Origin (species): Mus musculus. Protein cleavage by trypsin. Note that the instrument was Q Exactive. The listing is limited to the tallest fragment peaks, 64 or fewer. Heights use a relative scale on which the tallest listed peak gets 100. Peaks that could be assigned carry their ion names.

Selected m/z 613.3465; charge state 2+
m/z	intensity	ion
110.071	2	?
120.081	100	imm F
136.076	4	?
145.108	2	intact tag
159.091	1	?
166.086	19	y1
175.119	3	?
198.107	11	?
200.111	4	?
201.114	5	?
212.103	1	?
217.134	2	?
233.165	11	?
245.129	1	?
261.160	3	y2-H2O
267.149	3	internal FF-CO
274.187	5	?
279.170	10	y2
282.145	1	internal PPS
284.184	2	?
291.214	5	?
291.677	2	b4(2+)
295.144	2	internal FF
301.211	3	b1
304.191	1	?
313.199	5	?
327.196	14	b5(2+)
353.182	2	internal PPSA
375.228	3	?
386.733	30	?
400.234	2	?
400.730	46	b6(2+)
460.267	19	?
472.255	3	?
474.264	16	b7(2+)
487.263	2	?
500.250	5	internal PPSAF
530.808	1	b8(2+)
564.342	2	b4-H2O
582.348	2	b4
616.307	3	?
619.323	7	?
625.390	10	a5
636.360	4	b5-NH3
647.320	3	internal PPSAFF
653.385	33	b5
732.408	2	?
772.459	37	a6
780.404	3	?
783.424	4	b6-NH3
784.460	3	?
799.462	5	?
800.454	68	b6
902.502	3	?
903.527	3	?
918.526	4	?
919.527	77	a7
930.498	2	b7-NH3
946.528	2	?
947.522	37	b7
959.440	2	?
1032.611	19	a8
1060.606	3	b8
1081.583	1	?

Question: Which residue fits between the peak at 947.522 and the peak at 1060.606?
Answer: Observed 113.084, residue mass 113.084, matched to leucine or isoleucine (L/I).

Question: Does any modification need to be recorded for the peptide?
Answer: Yes, the peptide has an iTRAQ 4-plex tag on the N-terminus.

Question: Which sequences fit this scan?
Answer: [iTRAQ4plex]-RPPSAFFLF (prob. 99%)

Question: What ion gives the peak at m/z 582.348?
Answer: m/z 582.348 is identified as b4, representing the first 4 residues (RPPS), charge 1+.